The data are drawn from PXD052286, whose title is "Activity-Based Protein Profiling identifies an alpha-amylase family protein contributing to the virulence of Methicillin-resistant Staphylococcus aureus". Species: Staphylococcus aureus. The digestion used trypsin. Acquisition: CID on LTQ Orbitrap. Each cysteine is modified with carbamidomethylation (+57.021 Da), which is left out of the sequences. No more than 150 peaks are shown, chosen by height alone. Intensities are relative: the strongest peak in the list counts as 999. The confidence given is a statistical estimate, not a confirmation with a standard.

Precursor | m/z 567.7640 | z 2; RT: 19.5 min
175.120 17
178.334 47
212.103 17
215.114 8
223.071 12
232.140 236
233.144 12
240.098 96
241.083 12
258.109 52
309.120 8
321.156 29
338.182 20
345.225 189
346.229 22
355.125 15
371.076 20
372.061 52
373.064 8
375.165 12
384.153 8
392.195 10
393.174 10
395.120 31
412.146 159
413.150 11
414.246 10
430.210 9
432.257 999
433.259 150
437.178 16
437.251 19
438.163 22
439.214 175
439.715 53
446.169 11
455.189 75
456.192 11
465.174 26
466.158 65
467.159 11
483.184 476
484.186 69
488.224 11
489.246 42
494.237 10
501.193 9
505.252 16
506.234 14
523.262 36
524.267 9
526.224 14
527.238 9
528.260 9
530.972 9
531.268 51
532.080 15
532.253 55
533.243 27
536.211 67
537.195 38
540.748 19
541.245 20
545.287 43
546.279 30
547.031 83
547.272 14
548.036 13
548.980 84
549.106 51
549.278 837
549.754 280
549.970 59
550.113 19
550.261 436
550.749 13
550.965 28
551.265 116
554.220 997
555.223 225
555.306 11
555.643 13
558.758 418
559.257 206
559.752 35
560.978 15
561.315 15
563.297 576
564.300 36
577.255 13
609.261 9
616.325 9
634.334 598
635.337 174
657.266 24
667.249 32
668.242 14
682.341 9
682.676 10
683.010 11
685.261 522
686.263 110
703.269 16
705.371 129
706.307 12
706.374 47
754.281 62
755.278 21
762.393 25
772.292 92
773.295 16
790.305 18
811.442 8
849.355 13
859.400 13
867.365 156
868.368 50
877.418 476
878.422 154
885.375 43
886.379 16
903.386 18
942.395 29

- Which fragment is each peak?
  175.12 → y1
215.11 → y2-17
232.14 → y2
233.14 → y2 13C
240.10 → b2-18
241.08 → b2-17
258.11 → b2
345.23 → y3
346.23 → y3 13C
355.13 → b3-18
412.15 → b4-18
413.15 → b4-18 13C
414.25 → y4-18
430.21 → y9-18^2
432.26 → y4
433.26 → y4 13C
439.21 → y9^2
439.72 → y9^2 13C
483.18 → b5-18
484.19 → b5-18 13C
494.24 → y10-18^2
501.19 → b5
545.29 → y5-18
554.22 → b6-18
555.22 → b6-18 13C
558.76 → prec-18^2
559.26 → prec-18^2 13C
563.30 → y5
564.30 → y5 13C
616.33 → y6-18
634.33 → y6
635.34 → y6 13C
685.26 → b7-18
686.26 → b7-18 13C
703.27 → b7
705.37 → y7
706.37 → y7 13C
762.39 → y8
772.29 → b8-18
773.30 → b8-18 13C
790.31 → b8
877.42 → y9
878.42 → y9 13C
885.38 → b9-18
886.38 → b9-18 13C
903.39 → b9
942.40 → b10-18

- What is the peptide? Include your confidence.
  1. EQN(+0.98)GAAMSLGR [99%]

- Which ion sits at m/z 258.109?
  The m/z 258.109 peak is b2, meaning the first 2 residues (EQ), charge 1+.

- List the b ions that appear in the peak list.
  b2, b5, b7, b8 and b9.

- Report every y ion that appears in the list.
  y1, y2, y3, y4, y5, y6, y7, y8 and y9.

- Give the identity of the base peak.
  That peak, m/z 432.257, is y4: the last 4 residues (SLGR), charge 1+.